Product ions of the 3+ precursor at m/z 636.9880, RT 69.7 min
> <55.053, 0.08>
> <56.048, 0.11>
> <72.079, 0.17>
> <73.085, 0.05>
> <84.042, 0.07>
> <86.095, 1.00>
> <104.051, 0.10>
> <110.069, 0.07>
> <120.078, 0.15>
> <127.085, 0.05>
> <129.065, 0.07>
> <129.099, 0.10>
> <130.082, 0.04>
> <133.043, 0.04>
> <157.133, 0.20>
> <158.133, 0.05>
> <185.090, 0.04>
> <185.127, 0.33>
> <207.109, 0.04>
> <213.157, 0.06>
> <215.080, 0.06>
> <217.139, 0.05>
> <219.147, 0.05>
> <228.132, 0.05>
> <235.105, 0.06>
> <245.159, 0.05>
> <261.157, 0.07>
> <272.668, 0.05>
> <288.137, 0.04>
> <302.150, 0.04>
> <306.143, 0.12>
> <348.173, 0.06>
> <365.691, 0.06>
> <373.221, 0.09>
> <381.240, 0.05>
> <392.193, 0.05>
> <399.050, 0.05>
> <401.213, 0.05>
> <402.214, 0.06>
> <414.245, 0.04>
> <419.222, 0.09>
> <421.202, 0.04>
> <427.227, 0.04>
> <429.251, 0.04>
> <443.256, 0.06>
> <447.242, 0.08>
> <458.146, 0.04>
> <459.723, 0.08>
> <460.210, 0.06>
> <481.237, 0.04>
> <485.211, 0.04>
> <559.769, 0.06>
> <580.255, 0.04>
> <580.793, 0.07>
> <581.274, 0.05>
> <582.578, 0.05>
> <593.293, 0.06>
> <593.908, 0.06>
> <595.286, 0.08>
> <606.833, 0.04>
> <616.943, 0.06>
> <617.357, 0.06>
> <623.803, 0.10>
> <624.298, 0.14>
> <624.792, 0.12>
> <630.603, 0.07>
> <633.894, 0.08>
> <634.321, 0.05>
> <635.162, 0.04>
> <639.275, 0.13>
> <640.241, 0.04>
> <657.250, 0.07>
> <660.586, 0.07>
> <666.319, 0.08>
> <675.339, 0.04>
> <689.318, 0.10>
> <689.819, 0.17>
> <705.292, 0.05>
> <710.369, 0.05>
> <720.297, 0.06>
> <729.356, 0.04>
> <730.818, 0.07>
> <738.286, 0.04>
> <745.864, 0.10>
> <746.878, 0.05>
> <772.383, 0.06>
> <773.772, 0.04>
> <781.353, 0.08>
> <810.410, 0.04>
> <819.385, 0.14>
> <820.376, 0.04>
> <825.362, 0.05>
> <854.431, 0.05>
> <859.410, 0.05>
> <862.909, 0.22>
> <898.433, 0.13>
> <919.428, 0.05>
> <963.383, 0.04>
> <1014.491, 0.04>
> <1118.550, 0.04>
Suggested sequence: LASFLMGATVHDTTTGMR (very strong)
Modifications: none
Chemical formula: C81H133N23O26S2
Mass error: +9.8 ppm
Bond coverage: 10 of 17
Protein match: Glycosyl transferase family 2 (wcaA, I3R569)
Taxon: Haloferax mediterranei
Precursor neutral mass: 1907.942 Da
Order taken from the database: T9-H11, T13-R18
Fragment annotation: {"y_6": 666.319, "y_7": 781.353, "y_10^2+": 559.769, "y_11^2+": 595.286, "y_12^2+": 623.803, "y_13^2+": 689.318, "y_14^2+": 745.864, "y_15^2+": 819.385, "y_16^2+": 862.909, "y_17^2+": 898.433, "b_2": 185.127, "b_4": 419.222, "b_4-18": 401.213, "a_2": 157.133, "int ASF-18": 288.137, "int ASF": 306.143, "imm(V)": 72.079, "imm(L/I)": 86.095, "imm(M)": 104.051, "imm(H)": 110.069, "y_13^2+ iso1": 689.819}

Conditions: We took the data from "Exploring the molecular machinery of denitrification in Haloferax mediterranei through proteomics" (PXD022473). The sample comes from Haloferax mediterranei ATCC 33500. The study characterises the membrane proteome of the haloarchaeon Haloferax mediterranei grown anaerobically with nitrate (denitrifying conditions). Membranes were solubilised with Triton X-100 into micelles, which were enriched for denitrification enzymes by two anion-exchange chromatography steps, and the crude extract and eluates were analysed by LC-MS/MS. Digestion enzyme: trypsin. MS/MS fragmentation: CID.